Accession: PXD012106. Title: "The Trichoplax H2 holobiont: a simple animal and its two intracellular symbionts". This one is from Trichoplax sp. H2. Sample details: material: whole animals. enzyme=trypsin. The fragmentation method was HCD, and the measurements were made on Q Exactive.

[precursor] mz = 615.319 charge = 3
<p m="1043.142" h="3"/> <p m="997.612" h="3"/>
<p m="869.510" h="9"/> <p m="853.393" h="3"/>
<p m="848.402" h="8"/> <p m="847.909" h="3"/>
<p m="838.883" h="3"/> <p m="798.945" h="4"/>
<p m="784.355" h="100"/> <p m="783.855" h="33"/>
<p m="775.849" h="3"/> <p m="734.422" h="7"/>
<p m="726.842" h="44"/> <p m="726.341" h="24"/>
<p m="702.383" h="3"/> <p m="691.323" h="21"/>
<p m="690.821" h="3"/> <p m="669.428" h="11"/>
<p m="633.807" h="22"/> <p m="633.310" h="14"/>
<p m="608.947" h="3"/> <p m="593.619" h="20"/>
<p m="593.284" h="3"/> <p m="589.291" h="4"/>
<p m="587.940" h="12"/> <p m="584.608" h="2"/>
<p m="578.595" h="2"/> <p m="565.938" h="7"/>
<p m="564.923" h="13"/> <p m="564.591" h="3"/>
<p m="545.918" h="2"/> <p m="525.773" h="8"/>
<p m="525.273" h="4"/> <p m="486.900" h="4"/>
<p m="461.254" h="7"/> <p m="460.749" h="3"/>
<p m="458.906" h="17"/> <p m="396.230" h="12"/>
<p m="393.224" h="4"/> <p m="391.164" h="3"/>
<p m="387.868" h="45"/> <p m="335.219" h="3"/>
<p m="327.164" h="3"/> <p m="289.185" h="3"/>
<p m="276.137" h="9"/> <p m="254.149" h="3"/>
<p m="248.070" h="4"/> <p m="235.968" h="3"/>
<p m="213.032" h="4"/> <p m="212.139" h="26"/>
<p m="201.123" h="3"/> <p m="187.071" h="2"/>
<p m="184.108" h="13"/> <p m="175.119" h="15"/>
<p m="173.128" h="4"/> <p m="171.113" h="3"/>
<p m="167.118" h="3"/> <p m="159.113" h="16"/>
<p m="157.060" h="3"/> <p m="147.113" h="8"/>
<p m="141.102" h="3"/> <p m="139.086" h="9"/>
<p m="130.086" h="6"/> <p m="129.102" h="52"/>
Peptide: SC(+57.02)EEDLLKAEPALVAAK
Probability: 90%
Runners-up: none close
Mods: carbamidomethylation on C2; Matched intensity: 16%; Bond coverage: 7 of 16; Protein: AAA+ ATPase domain-containing protein (TRIADDRAFT_20411, B3RPT9); Position in protein: 3123-3139; Observed mass: 1842.935 Da; Residues whose order the peaks leave open: S1-C2, E4-L7, A9-E10, P11-V14
Peak identities:
| m/z | ion |
|---|---|
| 129.102 | y1-H2O |
| 669.428 | y7 |
| 869.510 | y9 |
| 147.113 | y1 |
| 734.422 | y14 2+ |
| 130.086 | y1-NH3 |
| 798.945 | y15 2+ |
| 248.070 | b2 |
| 201.123 | y2-NH3 |
| 289.185 | y3 |
| 335.219 | y7 2+ |
| 997.612 | y10 |